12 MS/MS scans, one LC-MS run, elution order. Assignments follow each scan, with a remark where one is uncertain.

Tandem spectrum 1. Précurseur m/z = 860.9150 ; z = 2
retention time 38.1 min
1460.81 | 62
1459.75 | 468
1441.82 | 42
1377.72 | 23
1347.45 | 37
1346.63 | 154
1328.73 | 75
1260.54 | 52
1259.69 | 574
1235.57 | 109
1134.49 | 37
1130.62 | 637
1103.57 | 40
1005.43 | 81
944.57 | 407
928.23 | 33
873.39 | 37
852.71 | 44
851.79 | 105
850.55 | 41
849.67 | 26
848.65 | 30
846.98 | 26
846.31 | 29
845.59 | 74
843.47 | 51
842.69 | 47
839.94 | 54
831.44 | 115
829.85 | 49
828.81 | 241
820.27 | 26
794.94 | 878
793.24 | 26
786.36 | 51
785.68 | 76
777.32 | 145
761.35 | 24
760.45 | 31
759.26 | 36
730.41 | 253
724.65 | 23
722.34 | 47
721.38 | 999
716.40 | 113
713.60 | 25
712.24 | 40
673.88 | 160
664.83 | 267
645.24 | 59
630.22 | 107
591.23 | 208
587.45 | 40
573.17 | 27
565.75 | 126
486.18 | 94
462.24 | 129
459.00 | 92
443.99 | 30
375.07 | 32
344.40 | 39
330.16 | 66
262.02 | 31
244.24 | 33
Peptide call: (+229.16)-NAATEDLWESLEN
Posterior probability: 0.99
Fragment matches: 262.02 = y2, 375.07 = y3, 462.24 = y4, 591.23 = y5, 777.32 = y6, 1005.43 = y8, 1134.49 = y9, 1235.57 = y10, 1377.72 = y12, 486.18 = b3, 587.45 = b4, 716.40 = b5, 831.44 = b6, 944.57 = b7, 1130.62 = b8, 1259.69 = b9, 1346.63 = b10, 1459.75 = b11, 759.26 = y6-H2O, 873.39 = y7-NH3, 1328.73 = b10-H2O, 1441.82 = b11-H2O, 851.79 = parent-H2O 2+, 1260.54 = b9 isotope, 1347.45 = b10 isotope, 1460.81 = b11 isotope

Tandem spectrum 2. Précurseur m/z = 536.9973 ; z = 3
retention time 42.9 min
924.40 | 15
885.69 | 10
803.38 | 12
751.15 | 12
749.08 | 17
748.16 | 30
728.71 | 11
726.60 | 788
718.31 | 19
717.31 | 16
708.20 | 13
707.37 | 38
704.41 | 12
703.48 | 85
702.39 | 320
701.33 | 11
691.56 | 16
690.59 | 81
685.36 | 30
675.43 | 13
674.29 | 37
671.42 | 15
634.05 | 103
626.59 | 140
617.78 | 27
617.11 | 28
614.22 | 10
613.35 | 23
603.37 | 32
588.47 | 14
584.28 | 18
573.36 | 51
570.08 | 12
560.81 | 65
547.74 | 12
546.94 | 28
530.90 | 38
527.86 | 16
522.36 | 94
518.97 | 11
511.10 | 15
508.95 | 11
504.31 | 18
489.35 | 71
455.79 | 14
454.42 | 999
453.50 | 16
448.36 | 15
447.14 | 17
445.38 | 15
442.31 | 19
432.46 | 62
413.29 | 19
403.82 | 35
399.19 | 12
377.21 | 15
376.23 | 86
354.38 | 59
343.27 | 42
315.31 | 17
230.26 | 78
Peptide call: unassigned

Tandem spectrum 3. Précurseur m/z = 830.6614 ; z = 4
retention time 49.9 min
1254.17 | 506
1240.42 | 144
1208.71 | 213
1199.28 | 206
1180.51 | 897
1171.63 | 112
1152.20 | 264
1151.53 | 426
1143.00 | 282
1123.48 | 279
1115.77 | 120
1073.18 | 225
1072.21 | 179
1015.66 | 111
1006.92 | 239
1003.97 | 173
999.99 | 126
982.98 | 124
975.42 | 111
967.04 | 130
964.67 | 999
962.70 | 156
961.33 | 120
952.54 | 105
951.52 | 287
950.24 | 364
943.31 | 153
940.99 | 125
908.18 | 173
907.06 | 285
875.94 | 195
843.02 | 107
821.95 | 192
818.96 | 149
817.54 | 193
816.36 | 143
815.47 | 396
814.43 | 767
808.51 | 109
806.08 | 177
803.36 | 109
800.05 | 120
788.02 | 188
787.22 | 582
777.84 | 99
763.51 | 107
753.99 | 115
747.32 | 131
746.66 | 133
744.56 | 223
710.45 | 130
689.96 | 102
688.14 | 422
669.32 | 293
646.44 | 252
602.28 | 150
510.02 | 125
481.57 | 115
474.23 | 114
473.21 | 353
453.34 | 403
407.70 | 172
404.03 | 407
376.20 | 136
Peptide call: unidentified

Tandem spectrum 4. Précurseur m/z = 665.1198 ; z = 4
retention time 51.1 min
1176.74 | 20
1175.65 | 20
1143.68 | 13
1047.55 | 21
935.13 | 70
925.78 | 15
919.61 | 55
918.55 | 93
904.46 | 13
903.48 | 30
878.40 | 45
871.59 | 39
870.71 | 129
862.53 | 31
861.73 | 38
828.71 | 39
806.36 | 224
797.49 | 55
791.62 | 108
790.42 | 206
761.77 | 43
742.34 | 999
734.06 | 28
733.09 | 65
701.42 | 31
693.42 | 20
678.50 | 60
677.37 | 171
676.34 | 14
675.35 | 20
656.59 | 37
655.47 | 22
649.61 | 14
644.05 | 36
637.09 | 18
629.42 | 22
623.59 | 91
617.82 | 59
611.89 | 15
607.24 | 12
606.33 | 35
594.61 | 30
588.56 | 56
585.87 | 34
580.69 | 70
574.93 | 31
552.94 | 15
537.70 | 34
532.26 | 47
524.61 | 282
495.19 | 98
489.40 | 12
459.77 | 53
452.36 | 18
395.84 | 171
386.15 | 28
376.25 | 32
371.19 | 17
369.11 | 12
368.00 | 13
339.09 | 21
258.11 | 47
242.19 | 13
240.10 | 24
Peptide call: (+229.16)-ASAFALQEQPVVNAVID(-18.01)DTTK(+229.16)
Posterior probability: 0.30
Competing matches: (+229.16)-ASAFALQEQPVVNAVIDDTT(-18.01)K(+229.16) (0.30); (+229.16)-ASAFALQEQPVVNAVIDDT(-18.01)TK(+229.16) (0.20); (+229.16)-ASAFALQEQPVVNAVIDD(-18.01)TTK(+229.16) (0.10)
The site of the modification is ambiguous.
Fragment matches under the best match: 376.25 = y1, 790.42 = y5, 903.48 = y6, 644.05 = y10 2+, 742.34 = y12 2+, 806.36 = y13 2+, 870.71 = y14 2+, 606.33 = b4, 677.37 = b5, 918.55 = b7, 1047.55 = b8, 524.61 = b8 2+, 1175.65 = b9, 395.84 = y5 2+ or b6 2+, 607.24 = b4 isotope, 678.50 = b5 isotope, 904.46 = y6 isotope, 919.61 = b7 isotope

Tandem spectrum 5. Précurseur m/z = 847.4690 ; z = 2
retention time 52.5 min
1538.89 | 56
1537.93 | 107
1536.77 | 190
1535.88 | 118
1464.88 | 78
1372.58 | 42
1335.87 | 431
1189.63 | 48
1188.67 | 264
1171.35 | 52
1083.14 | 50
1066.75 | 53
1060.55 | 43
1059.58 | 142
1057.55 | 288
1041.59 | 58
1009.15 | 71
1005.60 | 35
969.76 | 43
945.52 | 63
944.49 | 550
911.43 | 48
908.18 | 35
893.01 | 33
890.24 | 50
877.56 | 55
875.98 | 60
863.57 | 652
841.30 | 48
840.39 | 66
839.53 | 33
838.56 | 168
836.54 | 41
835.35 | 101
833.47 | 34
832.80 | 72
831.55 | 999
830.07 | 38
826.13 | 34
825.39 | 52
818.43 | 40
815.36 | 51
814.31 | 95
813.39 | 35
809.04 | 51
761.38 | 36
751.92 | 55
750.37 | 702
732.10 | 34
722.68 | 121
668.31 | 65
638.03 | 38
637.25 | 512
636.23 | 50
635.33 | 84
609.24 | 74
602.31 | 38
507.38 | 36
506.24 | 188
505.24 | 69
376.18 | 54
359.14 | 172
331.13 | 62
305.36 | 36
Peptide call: (+229.16)-EFMILPVGAANFR
Posterior probability: 0.99
Fragment matches: 635.33 = y6, 831.55 = y8, 944.49 = y9, 1057.55 = y10, 1188.67 = y11, 1335.87 = y12, 668.31 = y12 2+, 359.14 = b1, 506.24 = b2, 637.25 = b3, 750.37 = b4, 863.57 = b5, 1059.58 = b7, 1372.58 = b11, 813.39 = y8-H2O, 814.31 = y8-NH3, 1041.59 = b7-H2O, 331.13 = a1, 609.24 = a3, 835.35 = a5, 838.56 = parent-H2O 2+, 815.36 = y8-NH3 isotope, 945.52 = y9 isotope, 1060.55 = b7 isotope, 1189.63 = y11 isotope

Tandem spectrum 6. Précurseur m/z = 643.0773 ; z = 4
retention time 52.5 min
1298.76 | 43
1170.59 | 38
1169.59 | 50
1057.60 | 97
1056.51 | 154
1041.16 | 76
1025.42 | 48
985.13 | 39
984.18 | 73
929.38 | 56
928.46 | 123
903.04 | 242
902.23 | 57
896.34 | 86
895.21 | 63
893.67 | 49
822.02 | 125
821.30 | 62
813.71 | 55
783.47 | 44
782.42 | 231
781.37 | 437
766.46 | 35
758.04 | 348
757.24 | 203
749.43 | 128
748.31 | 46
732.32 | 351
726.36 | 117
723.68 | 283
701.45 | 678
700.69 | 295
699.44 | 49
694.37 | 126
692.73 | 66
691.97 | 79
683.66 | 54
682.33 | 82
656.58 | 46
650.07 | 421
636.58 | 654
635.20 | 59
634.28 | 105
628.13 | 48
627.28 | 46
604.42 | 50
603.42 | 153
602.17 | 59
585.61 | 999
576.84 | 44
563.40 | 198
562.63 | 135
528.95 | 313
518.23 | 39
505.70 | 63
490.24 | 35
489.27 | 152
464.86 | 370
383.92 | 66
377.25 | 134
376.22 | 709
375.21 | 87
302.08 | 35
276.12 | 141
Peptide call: (+229.16)-SSYDVFQLEFN(+0.98)DGAYNIK(+229.16)
Posterior probability: 0.80
Fragment matches: 376.22 = y1, 489.27 = y2, 603.42 = y3, 766.46 = y4, 383.92 = y4 2+, 636.58 = y9 2+, 700.69 = y10 2+, 757.24 = y11 2+, 821.30 = y12 2+, 895.21 = y13 2+, 682.33 = b4, 781.37 = b5, 928.46 = b6, 464.86 = b6 2+, 1056.51 = b7, 528.95 = b7 2+, 1169.59 = b8, 1298.76 = b9, 650.07 = b9 2+, 723.68 = b10 2+, 984.18 = b15 2+, 1041.16 = b16 2+, 749.43 = y4-NH3, 627.28 = y9-H2O 2+, 691.97 = y10-H2O 2+, 377.25 = y1 isotope, 490.24 = y2 isotope, 604.42 = y3 isotope, 782.42 = b5 isotope, 929.38 = b6 isotope, 1057.60 = b7 isotope, 1170.59 = b8 isotope

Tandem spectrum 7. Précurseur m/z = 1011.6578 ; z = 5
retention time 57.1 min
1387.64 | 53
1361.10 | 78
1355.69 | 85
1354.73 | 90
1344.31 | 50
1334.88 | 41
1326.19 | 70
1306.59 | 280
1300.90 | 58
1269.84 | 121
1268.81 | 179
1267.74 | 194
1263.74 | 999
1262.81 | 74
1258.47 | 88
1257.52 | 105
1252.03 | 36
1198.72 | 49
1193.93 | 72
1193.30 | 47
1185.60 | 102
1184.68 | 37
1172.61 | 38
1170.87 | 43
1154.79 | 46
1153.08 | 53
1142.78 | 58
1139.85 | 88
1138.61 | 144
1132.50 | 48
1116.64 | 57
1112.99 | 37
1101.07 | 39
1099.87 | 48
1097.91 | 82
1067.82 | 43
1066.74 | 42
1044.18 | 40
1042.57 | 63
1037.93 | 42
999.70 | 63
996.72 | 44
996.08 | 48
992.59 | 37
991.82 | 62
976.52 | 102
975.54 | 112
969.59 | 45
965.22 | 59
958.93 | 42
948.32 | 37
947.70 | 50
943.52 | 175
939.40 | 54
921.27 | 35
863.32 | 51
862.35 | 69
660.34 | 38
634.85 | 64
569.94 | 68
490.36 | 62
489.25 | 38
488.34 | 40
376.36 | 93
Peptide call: (+229.16)-FVAISDLYEPIDDGC(+57.02)ESQVFC(+57.02)SC(+57.02)SYDATTHFETTC(+57.02)NDIK(+229.16) selected as M+1
Posterior probability: 0.90
Fragment matches: 376.36 = y1, 660.34 = b4, 862.35 = b6, 975.54 = b7, 1138.61 = b8, 1267.74 = b9, 1184.68 = b19 2+, 1268.81 = b9 isotope

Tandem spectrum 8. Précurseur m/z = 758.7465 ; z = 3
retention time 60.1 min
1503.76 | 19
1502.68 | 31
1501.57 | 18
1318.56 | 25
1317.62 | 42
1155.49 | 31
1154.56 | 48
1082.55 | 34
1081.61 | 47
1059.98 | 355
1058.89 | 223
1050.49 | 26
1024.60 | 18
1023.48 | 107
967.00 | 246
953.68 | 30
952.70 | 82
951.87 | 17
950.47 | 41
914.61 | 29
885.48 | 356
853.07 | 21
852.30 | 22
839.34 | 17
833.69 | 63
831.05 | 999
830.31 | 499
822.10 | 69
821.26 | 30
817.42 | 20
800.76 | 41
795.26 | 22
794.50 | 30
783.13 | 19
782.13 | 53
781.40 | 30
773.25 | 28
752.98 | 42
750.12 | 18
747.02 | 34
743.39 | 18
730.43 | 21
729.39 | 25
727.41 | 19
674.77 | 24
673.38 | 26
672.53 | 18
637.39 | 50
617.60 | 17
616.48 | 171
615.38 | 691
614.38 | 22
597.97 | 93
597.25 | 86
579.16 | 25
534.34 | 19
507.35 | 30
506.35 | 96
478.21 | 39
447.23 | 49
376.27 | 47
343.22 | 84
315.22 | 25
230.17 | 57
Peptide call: (+229.16)-LYPAFMEGIALSDPAAK(+229.16) + a sodium ion in place of a proton (+21.982 Da) (site open)
Posterior probability: 0.90
Fragment matches: 376.27 = y1, 447.23 = y2, 615.38 = y4, 1023.48 = y8, 800.76 = y13 2+, 343.22 = b1, 506.35 = b2, 1081.61 = b7, 830.31 = b13 2+, 914.61 = b15 2+, 315.22 = a1, 478.21 = a2, 597.25 = y10 2+ or y4-H2O, 952.70 = y7 or b6, 507.35 = b2 isotope, 616.48 = y4 isotope, 1024.60 = y8 isotope, 1082.55 = b7 isotope

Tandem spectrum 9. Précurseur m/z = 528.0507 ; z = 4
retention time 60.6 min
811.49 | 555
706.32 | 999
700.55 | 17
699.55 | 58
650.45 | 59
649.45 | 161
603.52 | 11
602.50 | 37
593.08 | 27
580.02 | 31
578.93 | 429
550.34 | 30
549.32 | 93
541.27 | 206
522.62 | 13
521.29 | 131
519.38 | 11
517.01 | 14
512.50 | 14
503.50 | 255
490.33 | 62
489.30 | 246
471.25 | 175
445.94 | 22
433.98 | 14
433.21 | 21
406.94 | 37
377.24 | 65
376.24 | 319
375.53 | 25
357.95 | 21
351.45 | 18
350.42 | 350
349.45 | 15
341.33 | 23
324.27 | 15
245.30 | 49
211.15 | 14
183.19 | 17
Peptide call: (+229.16)-FGDPEC(+57.02)QVILPLLK(+229.16), carrying a sodium ion in place of a proton (+21.982 Da) at an undetermined site
Posterior probability: 0.90
Fragment matches: 376.24 = y1, 489.30 = y2, 245.30 = y2 2+, 602.50 = y3, 699.55 = y4, 350.42 = y4 2+, 406.94 = y5 2+, 549.32 = b3, 649.45 = b9 2+, 706.32 = b10 2+, 521.29 = a3, 490.33 = y2 isotope, 550.34 = b3 isotope, 603.52 = y3 isotope, 700.55 = y4 isotope

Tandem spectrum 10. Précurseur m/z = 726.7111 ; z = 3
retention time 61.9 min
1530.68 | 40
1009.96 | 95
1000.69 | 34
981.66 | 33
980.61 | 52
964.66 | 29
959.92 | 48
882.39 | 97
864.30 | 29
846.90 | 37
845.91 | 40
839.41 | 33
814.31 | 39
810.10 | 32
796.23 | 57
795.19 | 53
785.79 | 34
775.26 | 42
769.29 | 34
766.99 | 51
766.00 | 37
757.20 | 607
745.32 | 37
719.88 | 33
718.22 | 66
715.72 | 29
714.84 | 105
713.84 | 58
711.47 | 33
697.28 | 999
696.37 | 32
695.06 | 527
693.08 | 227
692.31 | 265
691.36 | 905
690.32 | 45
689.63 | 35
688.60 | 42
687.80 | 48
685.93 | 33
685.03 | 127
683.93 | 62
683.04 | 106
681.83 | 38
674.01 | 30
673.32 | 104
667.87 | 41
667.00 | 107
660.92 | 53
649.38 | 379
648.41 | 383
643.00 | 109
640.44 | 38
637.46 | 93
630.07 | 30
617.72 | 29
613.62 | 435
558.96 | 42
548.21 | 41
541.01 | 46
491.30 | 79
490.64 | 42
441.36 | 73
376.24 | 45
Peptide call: (+229.16)-SPQLILVNMASFPEC(+57.02)TAA
Posterior probability: 0.60
Fragment matches: 648.41 = y6, 795.19 = y7, 882.39 = y8, 980.61 = b7, 613.62 = b9 2+, 766.00 = b12 2+, 1009.96 = b16 2+, 637.46 = b4-H2O, 757.20 = b12-H2O 2+, 981.66 = b7 isotope

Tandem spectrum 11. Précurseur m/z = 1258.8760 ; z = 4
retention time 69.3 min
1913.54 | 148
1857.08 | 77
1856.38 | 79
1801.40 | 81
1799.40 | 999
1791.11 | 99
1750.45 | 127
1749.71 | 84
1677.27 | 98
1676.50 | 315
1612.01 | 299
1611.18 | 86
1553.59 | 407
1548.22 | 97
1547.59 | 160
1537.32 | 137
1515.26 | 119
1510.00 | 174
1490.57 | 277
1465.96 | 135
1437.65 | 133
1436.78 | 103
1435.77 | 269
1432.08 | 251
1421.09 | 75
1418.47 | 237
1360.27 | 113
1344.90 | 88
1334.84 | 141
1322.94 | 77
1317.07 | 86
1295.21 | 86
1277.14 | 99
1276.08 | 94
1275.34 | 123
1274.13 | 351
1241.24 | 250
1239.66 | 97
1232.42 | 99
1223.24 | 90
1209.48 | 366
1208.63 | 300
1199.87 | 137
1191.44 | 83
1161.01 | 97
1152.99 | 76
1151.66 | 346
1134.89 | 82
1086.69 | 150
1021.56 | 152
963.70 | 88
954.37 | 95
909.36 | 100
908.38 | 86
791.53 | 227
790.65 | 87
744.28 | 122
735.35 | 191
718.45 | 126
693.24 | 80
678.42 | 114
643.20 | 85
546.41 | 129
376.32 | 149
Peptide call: (+229.16)-TASIK(+229.16)PEVALLDTQDMEN(+0.98)MSDDDGWEFVNLGDQQSFGIK(+229.16)
Posterior probability: 0.45
Competing matches: (+229.16)-TASIK(+229.16)PEVALLDTQDMENMSDDDGWEFVNLGDQQSFGIK(+229.16) selected as M+1 (0.25); (+229.16)-TASIK(+229.16)PEVALLDTQ(+0.98)DMENMSDDDGWEFVNLGDQQSFGIK(+229.16) (0.15); (+229.16)-TASIK(+229.16)PEVALLDTQDMENMSDDDGWEFVN(+0.98)LGDQQSFGIK(+229.16) (0.05)
Fragment matches under the best match: 376.32 = y1, 546.41 = y3, 693.24 = y4, 908.38 = y6, 1151.66 = y8, 1208.63 = y9, 1435.77 = y11, 718.45 = y11 2+, 643.20 = b8 2+, 678.42 = b9 2+, 735.35 = b10 2+, 791.53 = b11 2+, 963.70 = b14 2+, 1021.56 = b15 2+, 1086.69 = b16 2+, 1274.13 = b19 2+, 1490.57 = b23 2+, 1612.01 = b25 2+, 1676.50 = b26 2+, 1749.71 = b27 2+, 1799.40 = b28 2+, 1856.38 = b29 2+, 1436.78 = y11 isotope

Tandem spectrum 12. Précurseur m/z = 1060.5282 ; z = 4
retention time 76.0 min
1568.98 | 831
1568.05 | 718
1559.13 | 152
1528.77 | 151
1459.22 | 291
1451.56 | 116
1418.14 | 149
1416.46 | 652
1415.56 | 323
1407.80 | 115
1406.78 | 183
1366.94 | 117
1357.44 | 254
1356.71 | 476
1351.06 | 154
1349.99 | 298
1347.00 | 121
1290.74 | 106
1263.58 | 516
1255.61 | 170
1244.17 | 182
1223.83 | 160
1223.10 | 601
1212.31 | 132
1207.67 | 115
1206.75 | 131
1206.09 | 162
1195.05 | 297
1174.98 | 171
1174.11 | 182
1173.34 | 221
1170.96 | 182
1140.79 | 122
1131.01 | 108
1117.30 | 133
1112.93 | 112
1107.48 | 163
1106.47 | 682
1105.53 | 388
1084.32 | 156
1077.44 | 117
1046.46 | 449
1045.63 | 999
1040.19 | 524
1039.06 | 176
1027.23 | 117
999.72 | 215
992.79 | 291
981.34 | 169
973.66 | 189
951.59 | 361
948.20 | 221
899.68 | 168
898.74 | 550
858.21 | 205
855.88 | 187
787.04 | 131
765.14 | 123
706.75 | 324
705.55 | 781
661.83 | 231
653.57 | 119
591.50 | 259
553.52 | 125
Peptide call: (+229.16)-VFDPSC(+57.02)GLPYYWN(+0.98)ADTDLVSWLSPHDPNSVVTK(+229.16)
Posterior probability: 0.45
Competing matches: (+229.16)-VFDPSC(+57.02)GLPYYWNADTDLVSWLSPHDPNSVVTK(+229.16) selected as M+1 (0.10)
The 1 Da shift has two readings: isotope or deamidation.
Fragment matches under the best match: 973.66 = y7, 705.55 = y11 2+, 948.20 = y15 2+, 1112.93 = y18 2+, 1206.09 = y20 2+, 1263.58 = y21 2+, 1568.05 = y25 2+, 1045.63 = y25 3+, 1255.61 = y31 3+, 591.50 = b3, 992.79 = b7, 1105.53 = b8, 1528.77 = b11, 1173.34 = b18 2+, 1415.56 = b22 2+, 1459.22 = b23 2+, 1406.78 = b22-H2O 2+, 898.74 = y14 2+ or y22-H2O 3+

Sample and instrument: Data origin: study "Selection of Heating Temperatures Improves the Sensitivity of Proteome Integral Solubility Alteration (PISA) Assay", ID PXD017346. organism=Homo sapiens. Conditions of this sample: material: cell line lysate. The digest was prepared with trypsin. Data were collected with CID fragmentation on Orbitrap Fusion. Fragment tolerance: 0.5 m/z.